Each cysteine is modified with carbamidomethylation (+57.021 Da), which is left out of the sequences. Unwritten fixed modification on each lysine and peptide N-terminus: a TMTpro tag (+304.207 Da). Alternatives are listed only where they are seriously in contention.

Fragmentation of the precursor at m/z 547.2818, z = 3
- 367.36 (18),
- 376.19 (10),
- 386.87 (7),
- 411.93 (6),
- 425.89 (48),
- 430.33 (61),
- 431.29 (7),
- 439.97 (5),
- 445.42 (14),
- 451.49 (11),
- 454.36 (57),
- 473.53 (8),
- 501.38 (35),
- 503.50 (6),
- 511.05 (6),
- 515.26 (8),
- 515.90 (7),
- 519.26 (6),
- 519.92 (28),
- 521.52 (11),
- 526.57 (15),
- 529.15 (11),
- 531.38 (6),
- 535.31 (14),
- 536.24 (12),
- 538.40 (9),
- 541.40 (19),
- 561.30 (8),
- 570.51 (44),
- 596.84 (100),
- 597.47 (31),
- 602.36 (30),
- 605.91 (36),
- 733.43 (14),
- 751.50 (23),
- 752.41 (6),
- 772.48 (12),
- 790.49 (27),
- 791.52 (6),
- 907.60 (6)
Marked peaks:
430.33 → y4
501.38 → y5 +A
602.36 → y6 +T
367.36 → y7++ +M
790.49 → y8 +G
751.50 → b4
907.60 → b6 +VG
454.36 → b6++
519.92 → b7++ +M
570.51 → b8++ +T
605.91 → b9++ +A
772.48 → y8-H2O
386.87 → y8-H2O++
511.05 → b7-H2O++
596.84 → b9-H2O++
445.42 → y9++ or b6-H2O++
541.40 → p-H2O+++
431.29 → y4 13C
752.41 → b4 13C
791.52 → y8 13C
Peptide: CASQVGMTAPGTR (confidence 0.99)
Monoisotopic mass: 1638.8143 Da
Precursor mass error: +5.7 ppm
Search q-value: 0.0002
Protein's organism: Homo sapiens
Residues whose order the peaks leave open: C1-Q4, P10-R13

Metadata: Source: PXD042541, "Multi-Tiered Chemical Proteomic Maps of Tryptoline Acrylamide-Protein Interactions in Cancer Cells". The specimen is from Homo sapiens. Human cancer cells treated with alkynylated stereoprobes; labelled proteins enriched and analysed by multiplexed chemoproteomic LC-MS/MS on Orbitrap Fusion/Eclipse. Recorded for this sample: strain: Ramos; material: cells. The proteins were cleaved with trypsin. The fragments were produced by CID. Fragments were measured at unit resolution, so match them within 0.5 m/z.